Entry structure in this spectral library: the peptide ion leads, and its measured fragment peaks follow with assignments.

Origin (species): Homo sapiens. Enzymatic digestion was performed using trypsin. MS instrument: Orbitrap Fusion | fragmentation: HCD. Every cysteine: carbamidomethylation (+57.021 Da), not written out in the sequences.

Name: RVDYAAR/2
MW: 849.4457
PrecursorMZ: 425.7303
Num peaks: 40
120.080 19
129.102 90
130.087 81
136.075 44 Y immonium
147.113 100
157.096 15
158.092 24 y1-17
173.450 12
175.120 65 y1
203.118 61
232.141 35
234.145 12
235.627 20
239.113 14
251.121 93
278.153 55
279.117 11
279.153 10
331.198 61
369.199 59
371.202 23 b3
399.234 13
402.233 14
417.216 57 precursor-17^2
452.228 13
453.225 13
470.246 95
480.254 29 y4
487.267 12
506.238 11
513.277 18
534.271 19 b4
581.269 18
583.334 38
595.285 16 y5
605.302 18 b5
635.280 39
648.336 32
676.343 17 b6
694.353 36 y6
How sure: probable, 90%